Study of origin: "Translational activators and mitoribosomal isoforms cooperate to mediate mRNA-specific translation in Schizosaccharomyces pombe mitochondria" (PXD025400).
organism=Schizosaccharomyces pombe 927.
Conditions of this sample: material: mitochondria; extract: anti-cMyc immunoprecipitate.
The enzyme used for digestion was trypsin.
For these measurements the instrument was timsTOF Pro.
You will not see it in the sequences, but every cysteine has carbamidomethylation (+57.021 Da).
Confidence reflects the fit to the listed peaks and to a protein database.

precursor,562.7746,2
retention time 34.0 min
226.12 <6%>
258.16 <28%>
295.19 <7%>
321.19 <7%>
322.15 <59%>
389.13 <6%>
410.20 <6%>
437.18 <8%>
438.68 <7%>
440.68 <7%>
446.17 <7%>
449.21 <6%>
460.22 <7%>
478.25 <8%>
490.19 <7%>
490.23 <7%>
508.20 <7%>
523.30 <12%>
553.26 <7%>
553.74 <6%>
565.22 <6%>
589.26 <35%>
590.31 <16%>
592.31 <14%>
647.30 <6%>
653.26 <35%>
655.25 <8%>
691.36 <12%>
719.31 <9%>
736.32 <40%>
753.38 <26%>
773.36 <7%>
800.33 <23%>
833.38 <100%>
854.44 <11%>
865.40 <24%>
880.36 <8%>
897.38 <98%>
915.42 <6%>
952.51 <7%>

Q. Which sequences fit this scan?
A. KVPFSEDM[+15.9949]R, probability 0.99

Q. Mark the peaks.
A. 258.16 [y2-CH4SO], 322.15 [y2], 437.18 [y3], 440.68 [y7-NH3++], 589.26 [y5-CH4SO], 653.26 [y5], 736.32 [y6-CH4SO], 800.33 [y6], 833.38 [y7-CH4SO], 880.36 [y7-NH3], 897.38 [y7]

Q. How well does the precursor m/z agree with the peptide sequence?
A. m/z (calc) = 562.7739; error = +1.3 ppm.